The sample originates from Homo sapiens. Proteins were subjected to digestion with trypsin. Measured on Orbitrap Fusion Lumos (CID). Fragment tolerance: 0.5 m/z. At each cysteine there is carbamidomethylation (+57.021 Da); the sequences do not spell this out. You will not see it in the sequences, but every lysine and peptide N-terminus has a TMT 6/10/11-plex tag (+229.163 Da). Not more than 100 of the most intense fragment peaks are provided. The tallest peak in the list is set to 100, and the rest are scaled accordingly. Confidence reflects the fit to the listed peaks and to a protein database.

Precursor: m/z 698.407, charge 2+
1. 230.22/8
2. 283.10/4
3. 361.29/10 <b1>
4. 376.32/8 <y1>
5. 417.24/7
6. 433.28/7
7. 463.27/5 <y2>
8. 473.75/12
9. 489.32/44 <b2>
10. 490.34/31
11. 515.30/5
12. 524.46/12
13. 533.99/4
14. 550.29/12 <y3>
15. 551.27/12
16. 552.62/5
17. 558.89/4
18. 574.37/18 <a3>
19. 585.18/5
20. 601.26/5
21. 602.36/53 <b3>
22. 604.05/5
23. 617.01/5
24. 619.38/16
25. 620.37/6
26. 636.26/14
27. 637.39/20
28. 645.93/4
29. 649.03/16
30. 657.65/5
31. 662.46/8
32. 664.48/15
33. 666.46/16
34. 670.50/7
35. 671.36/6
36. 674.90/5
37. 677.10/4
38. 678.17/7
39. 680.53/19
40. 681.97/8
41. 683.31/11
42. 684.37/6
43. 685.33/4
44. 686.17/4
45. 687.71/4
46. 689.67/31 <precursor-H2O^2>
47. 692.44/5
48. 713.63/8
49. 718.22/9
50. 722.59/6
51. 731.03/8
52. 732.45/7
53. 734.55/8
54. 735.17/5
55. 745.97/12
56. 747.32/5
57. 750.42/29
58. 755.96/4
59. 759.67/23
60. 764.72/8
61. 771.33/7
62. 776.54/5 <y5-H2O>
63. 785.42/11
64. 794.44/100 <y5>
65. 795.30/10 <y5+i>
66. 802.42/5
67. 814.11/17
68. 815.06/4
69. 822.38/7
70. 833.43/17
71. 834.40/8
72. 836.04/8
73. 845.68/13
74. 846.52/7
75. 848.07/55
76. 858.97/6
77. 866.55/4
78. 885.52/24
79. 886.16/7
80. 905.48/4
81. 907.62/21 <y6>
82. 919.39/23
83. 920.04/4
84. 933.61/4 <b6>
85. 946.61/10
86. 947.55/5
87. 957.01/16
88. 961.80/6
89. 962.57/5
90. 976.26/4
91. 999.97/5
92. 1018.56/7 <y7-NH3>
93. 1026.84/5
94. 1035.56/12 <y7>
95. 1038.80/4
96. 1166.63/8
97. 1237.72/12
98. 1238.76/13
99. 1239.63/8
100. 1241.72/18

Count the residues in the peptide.
Length: 8 residues.

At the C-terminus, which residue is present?
Lysine, i.e. K.

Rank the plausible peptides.
MQLPFSSK (confidence 99%)